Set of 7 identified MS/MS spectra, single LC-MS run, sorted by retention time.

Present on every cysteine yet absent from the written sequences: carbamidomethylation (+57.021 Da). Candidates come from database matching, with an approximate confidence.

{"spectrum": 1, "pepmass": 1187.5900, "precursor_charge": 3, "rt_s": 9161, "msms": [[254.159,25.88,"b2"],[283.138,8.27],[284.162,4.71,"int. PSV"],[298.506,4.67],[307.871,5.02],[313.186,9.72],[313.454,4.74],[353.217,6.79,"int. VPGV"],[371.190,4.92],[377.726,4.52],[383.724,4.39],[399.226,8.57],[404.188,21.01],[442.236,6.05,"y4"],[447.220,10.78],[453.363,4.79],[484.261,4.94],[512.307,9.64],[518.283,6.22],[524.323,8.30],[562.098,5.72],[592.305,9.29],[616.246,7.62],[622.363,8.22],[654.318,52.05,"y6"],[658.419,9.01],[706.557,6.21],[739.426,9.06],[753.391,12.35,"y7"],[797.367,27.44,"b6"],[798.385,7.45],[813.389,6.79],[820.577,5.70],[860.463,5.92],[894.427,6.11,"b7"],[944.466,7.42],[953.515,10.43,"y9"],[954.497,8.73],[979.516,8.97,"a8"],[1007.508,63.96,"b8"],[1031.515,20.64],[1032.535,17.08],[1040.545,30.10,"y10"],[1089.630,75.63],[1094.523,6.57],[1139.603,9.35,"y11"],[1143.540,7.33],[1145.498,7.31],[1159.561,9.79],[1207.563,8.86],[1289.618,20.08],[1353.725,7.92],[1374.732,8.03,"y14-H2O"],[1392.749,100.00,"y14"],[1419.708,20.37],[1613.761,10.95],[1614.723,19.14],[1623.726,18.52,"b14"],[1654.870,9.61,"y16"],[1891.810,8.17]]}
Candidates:
1. RPHDYQPLPGMSEN[Deamidated]PSVYVPGVVSTVVPDSAHK - 85%

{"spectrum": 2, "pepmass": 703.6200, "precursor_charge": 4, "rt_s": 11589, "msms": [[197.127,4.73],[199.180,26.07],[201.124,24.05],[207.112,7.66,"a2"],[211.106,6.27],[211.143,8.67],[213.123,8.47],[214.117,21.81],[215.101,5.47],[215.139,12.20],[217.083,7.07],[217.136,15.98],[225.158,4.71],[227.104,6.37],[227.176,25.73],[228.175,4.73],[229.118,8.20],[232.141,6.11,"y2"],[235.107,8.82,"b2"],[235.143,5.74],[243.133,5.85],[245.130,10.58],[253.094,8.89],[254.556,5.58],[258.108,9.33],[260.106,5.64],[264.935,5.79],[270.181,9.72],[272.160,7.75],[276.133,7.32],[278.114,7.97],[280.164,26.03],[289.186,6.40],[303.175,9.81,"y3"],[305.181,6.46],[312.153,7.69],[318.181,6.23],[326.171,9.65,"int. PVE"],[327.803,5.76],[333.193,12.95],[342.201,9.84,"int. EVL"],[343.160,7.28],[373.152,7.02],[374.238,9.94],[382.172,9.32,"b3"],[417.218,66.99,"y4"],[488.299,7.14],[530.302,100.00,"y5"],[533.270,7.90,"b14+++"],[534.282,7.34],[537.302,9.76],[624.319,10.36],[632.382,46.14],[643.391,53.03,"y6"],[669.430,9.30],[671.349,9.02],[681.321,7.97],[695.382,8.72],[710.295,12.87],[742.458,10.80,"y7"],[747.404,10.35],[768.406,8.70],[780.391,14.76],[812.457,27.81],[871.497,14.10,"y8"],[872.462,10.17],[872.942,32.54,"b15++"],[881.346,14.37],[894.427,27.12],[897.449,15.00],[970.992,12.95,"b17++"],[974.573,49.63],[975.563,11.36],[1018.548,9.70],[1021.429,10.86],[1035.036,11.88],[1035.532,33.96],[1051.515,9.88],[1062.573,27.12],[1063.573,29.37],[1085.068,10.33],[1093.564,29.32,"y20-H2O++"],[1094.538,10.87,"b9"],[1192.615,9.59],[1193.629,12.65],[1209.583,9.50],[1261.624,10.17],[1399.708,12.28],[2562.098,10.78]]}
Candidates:
1. YAFLLHGYQ[Deamidated]PAHPTFPVEVLINAGR - 98%

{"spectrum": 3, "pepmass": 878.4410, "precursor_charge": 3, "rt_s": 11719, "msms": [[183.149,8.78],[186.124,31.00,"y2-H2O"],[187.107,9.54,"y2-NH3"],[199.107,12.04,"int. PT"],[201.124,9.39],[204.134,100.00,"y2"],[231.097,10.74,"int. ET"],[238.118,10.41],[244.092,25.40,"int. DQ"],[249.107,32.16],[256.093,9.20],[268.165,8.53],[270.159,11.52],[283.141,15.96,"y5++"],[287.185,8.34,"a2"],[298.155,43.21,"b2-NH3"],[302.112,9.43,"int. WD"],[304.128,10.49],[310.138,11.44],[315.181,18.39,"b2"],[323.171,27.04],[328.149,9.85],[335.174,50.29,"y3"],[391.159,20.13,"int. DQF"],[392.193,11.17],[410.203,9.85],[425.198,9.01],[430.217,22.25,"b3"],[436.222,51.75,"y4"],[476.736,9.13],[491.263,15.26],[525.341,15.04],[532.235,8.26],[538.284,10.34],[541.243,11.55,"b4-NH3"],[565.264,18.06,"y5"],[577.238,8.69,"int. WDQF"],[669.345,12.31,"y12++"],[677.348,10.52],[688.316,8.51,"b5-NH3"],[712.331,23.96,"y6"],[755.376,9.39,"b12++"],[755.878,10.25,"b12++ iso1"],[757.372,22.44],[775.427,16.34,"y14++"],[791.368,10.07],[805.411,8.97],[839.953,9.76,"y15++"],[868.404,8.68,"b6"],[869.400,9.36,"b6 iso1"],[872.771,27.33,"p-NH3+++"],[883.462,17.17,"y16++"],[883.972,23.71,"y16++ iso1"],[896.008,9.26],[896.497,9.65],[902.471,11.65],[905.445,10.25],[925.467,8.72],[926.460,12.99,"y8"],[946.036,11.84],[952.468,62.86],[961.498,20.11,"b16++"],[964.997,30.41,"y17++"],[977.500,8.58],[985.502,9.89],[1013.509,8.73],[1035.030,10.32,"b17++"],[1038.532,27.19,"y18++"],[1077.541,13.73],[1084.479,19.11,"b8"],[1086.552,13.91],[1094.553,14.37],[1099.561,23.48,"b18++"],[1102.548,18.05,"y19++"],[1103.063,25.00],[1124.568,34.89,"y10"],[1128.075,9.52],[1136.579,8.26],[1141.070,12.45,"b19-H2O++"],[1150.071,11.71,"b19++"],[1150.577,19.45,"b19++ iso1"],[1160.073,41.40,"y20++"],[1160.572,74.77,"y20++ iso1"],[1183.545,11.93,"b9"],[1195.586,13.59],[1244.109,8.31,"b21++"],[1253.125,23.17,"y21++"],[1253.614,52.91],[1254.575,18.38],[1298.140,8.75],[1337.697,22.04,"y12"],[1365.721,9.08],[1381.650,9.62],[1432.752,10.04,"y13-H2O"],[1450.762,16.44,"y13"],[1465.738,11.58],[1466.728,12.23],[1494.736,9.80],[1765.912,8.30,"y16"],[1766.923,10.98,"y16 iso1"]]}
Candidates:
1. KWDQFYSEVLGRPTTLFETMGK - 99%

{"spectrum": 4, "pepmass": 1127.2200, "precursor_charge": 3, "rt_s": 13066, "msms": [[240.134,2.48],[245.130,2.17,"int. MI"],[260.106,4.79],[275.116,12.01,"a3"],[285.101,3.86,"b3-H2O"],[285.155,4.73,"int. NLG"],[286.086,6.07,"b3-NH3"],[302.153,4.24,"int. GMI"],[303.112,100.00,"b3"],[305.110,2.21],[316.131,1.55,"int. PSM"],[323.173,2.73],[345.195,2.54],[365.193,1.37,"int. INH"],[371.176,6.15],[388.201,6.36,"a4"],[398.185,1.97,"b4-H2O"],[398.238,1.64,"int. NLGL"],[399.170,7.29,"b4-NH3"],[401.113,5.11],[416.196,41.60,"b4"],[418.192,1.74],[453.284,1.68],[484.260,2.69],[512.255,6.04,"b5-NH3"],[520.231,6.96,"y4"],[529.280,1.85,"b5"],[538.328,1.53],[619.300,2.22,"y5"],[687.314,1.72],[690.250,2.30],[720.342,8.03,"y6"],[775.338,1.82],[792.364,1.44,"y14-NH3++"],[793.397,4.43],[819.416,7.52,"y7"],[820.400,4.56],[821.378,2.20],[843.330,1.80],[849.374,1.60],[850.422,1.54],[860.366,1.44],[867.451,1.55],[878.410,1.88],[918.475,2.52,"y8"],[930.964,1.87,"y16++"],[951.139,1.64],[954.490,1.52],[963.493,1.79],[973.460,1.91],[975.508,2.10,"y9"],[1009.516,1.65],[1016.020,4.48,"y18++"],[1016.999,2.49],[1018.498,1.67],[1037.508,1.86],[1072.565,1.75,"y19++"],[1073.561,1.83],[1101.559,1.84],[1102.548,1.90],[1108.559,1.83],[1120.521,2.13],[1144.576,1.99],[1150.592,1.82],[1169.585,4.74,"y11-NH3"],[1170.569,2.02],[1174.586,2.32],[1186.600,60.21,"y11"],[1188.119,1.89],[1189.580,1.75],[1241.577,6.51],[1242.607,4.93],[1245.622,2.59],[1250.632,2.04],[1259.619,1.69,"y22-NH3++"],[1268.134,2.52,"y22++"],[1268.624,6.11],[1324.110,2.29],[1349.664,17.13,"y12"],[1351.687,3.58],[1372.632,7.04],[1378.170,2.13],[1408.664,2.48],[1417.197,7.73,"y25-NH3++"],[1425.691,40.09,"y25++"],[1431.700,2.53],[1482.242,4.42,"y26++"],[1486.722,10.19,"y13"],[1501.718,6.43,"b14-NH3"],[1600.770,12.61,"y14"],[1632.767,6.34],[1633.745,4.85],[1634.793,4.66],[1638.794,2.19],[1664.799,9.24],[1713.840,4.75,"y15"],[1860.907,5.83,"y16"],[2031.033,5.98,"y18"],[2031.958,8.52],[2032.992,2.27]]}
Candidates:
1. NGMIIPSMYNNLGLFINHYPNGVVTVNCAR via the M+1 peak - 90%

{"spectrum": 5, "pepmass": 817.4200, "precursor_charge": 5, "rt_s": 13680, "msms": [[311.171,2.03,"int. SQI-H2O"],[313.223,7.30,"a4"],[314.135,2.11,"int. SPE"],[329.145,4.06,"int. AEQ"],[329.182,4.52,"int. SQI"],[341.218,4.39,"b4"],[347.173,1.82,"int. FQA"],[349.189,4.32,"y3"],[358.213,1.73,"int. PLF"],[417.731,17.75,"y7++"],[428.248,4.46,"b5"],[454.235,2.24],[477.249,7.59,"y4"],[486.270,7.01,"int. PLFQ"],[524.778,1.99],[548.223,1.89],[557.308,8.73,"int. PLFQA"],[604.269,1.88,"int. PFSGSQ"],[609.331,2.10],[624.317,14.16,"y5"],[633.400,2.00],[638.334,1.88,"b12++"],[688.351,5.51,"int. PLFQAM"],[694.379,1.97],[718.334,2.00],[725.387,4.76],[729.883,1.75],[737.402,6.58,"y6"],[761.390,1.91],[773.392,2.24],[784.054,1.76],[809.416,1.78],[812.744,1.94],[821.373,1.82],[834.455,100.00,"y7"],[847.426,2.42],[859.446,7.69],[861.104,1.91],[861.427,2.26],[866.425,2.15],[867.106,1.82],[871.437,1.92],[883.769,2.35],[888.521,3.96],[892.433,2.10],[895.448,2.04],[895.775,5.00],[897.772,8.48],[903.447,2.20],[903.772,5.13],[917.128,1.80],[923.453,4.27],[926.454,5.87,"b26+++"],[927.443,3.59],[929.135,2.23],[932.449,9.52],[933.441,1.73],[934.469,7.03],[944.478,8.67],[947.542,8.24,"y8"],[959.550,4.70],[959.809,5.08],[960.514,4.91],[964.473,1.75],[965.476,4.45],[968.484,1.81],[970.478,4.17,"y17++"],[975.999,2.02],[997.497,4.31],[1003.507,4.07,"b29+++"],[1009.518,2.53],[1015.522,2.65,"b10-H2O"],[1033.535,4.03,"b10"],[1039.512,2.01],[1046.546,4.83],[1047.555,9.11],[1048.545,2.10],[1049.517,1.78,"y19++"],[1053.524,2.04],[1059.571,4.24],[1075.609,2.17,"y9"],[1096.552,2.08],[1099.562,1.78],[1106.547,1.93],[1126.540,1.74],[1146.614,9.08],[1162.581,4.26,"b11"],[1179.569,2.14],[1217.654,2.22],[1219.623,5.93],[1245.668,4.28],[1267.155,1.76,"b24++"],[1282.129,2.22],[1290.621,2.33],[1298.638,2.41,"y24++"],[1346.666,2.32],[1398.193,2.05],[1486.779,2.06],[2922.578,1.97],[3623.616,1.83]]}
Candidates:
1. AGLVSPELHEQ[Deamidated]LLVAEQAVTGHHDPFSGSQIPLFQAMK - 85%

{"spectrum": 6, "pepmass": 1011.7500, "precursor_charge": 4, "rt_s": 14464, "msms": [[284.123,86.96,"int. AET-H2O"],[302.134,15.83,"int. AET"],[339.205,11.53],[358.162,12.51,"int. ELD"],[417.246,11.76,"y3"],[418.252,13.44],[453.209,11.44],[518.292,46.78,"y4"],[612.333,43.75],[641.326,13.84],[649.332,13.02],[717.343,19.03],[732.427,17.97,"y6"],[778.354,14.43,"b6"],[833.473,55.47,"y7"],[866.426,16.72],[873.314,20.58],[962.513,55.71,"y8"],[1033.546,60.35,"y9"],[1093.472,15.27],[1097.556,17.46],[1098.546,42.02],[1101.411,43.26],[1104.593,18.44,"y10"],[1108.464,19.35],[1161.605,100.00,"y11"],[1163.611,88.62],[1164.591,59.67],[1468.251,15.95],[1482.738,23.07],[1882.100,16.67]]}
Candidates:
1. EELDKYWSQQIEESTTVVTTQSAEVGAAETTLTELR via the M+1 peak - 85%

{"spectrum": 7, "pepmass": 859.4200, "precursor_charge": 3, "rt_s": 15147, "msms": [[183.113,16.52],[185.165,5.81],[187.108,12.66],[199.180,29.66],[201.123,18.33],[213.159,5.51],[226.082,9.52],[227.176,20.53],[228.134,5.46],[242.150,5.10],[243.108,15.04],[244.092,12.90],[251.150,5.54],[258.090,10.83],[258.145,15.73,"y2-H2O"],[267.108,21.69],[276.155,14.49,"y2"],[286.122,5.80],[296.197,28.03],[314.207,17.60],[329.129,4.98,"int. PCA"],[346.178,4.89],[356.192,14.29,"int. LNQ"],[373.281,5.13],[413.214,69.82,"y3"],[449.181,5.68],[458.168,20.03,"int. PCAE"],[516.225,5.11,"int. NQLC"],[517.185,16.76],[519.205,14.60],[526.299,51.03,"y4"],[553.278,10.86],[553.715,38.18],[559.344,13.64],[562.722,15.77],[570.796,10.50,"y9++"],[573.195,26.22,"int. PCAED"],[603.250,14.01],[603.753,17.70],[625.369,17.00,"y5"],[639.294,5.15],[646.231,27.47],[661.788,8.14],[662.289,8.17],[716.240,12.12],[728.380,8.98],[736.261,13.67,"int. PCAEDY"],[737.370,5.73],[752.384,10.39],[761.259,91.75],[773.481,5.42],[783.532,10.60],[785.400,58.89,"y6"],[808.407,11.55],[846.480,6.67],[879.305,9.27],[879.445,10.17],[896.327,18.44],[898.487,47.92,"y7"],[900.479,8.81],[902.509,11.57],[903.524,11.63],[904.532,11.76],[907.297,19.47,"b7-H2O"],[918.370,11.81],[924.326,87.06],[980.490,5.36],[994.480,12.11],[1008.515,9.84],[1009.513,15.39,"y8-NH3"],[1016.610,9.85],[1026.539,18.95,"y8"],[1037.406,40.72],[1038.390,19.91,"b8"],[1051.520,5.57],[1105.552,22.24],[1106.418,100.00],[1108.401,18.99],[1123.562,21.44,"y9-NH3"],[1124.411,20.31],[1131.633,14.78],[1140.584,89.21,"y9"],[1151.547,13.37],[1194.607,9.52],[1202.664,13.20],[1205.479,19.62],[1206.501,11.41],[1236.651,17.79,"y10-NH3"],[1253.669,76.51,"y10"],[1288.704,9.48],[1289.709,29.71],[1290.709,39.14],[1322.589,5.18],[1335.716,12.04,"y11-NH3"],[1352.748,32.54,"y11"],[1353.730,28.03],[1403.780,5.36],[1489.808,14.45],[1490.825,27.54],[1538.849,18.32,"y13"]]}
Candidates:
1. [Acetyl]-M[Oxidation]PCAEDYLSVVLNQLCVLHEK - 90%

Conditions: Sample species: Homo sapiens. Conditions of this sample: material: colon mucosa biopsy (sigmoid); clinical group: ulcerative colitis (non-inflamed tissue); method: nanoLC C18, Q Exactive Plus, positive DDA, label-free. Peptides were produced with trypsin as the protease. These are HCD spectra.